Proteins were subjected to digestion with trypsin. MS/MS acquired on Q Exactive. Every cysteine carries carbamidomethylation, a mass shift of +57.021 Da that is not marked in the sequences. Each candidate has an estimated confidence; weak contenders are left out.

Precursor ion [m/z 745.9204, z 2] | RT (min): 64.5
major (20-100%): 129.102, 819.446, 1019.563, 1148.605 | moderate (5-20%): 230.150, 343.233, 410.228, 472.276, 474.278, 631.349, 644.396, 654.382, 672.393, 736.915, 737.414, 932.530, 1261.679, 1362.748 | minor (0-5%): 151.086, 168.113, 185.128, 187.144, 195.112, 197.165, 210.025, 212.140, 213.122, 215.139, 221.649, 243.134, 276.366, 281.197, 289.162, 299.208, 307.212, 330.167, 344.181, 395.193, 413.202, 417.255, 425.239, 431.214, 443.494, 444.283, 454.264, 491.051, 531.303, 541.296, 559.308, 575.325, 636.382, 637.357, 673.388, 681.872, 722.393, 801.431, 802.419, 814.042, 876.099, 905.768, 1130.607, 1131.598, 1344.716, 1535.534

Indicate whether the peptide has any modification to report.
No modification to report.

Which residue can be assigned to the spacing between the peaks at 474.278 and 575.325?
Spacing 101.047 -> threonine (T), residue mass 101.048.

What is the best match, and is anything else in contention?
KTLESLPFTGKGGR
Probability: 99%

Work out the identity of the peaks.
289.162: y3, 417.255: y4, 474.278: y5, 575.325: y6, 722.393: y7, 819.446: y8, 410.228: y8++, 932.530: y9, 1019.563: y10, 1148.605: y11, 1261.679: y12, 631.349: y12++, 1362.748: y13, 681.872: y13++, 230.150: b2, 343.233: b3, 472.276: b4, 559.308: b5, 672.393: b6, 801.431: y8-H2O, 802.419: y8-NH3, 1344.716: y13-H2O, 212.140: b2-H2O, 213.122: b2-NH3, 454.264: b4-H2O, 541.296: b5-H2O, 654.382: b6-H2O, 444.283: a4, 644.396: a6, 736.915: prec-H2O++, 187.144: int. TL-CO, 215.139: int. TL, 243.134: int. LE, 330.167: int. LES, 344.181: int. TLE, 431.214: int. TLES, 737.414: prec-H2O++ 13C